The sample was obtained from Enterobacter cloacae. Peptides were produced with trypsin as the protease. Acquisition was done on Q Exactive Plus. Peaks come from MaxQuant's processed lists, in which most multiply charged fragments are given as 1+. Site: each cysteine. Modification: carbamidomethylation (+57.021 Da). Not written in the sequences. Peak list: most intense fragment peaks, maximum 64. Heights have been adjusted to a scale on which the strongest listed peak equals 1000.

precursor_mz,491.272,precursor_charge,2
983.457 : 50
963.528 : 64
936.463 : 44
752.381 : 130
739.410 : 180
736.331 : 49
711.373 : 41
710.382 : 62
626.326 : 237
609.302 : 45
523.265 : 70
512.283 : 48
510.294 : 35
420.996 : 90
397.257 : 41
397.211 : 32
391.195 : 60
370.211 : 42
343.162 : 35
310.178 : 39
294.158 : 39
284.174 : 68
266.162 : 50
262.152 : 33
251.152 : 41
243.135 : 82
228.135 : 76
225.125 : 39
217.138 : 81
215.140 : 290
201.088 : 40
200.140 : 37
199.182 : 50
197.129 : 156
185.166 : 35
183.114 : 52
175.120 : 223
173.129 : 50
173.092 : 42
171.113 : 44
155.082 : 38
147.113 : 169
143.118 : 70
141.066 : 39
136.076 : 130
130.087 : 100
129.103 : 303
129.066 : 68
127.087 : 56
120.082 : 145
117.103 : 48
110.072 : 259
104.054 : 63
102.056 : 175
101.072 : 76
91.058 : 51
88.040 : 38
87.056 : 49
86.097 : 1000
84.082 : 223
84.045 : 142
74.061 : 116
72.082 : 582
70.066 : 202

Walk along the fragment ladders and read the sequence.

The precursor ion at m/z 491.272 carries charge 2+, so its neutral mass is 980.529 Da.

y series, reading in from the C-terminus, initial value water plus a proton (19.018):
y1 147.113: +128.095 = K
y2 284.174: +137.061 = H
y3 397.257: +113.083 = L/I
y4 512.283: +115.026 = D
y5 626.326: +114.043 = N
y6 739.410: +113.084 = L/I
What is left from the last y ion to MH+: 242.13 = a mass that would fit E + L/I, or K + N

Reading, N- to C-terminus: <gap 242.13>LNDLHK (unresolved stretches are given as masses). Each L may be isoleucine.

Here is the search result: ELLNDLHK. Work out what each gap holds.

242.13 = EL (calculated 242.127)
Its calculated mass is 980.529 Da, and the precursor gives 980.529.

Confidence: 0.99
Peak annotations: 84.045 -> immonium E-H2O | 84.082 -> immonium K-NH3 | 86.097 -> immonium L/I | 87.056 -> immonium N | 88.040 -> immonium D | 102.056 -> a1 | 110.072 -> immonium H | 129.103 -> y1-H2O | 130.087 -> y1-NH3 | 147.113 -> y1 | 215.140 -> a2 | 225.125 -> b2-H2O | 243.135 -> b2 | 266.162 -> y2-H2O | 284.174 -> y2 | 343.162 -> LND internal | 370.211 -> y6++ | 397.257 -> y3 | 512.283 -> y4 | 609.302 -> y5-NH3 | 626.326 -> y5 | 739.410 -> y6